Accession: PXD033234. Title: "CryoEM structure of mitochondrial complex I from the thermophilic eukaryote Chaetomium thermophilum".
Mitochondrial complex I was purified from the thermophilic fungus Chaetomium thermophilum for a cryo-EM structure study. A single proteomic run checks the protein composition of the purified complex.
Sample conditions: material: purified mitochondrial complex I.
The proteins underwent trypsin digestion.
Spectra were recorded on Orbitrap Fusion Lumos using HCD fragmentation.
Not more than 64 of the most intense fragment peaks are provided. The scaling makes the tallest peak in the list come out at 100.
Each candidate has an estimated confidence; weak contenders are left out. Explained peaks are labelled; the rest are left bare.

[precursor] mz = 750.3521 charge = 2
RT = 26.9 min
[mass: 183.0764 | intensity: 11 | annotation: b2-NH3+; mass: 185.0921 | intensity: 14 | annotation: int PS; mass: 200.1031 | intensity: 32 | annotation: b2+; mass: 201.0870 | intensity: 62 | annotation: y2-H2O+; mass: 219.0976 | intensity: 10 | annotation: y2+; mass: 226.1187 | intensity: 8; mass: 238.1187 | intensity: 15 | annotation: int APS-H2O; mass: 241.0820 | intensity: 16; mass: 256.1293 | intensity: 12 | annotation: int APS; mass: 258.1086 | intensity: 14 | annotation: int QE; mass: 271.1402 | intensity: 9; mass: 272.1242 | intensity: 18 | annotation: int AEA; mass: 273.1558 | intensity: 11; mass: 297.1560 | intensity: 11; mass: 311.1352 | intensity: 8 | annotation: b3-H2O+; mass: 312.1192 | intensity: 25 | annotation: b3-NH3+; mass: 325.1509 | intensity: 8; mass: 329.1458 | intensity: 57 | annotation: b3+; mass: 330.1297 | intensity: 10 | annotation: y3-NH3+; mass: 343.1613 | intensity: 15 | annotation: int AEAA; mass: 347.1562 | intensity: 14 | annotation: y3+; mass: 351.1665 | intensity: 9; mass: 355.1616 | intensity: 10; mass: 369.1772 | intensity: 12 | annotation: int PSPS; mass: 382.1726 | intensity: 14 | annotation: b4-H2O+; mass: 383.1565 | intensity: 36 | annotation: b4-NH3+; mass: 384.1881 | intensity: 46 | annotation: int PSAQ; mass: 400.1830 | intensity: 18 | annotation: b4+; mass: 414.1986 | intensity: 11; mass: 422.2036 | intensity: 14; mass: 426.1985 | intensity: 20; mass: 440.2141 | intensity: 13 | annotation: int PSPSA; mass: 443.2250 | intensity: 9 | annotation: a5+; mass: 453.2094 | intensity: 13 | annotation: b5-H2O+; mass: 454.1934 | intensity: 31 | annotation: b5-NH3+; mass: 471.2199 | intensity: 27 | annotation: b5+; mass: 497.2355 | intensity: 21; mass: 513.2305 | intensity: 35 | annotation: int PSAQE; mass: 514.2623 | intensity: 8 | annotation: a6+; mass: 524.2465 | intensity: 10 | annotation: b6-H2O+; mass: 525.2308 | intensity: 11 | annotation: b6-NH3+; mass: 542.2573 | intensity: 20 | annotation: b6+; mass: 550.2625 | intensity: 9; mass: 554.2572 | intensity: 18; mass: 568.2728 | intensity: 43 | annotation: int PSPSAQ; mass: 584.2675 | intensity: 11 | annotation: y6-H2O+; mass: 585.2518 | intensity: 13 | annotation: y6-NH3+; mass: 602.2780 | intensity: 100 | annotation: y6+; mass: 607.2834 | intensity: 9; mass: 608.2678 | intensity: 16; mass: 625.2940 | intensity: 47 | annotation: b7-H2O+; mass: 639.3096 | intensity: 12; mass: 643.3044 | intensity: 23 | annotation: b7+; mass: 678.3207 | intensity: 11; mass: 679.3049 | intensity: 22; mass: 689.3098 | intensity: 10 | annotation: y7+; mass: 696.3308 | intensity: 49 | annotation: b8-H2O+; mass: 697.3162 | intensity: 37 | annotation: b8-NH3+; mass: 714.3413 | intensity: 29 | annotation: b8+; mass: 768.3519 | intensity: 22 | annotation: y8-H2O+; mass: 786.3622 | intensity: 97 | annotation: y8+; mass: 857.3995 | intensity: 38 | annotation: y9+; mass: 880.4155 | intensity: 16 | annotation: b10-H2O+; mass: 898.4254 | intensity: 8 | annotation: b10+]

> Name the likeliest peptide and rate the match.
{"QAEAAATAPSPSAQEA": "high"}

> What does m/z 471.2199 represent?
Peak at m/z 471.2199, assigned b5+: the first 5 residues (QAEAA), charge 1+.

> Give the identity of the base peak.
The identity of the m/z 602.2780 peak is y6+: the last 6 residues (PSAQEA), charge 1+.

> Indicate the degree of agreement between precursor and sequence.
Expected m/z 750.3523; deviation -0.2 ppm.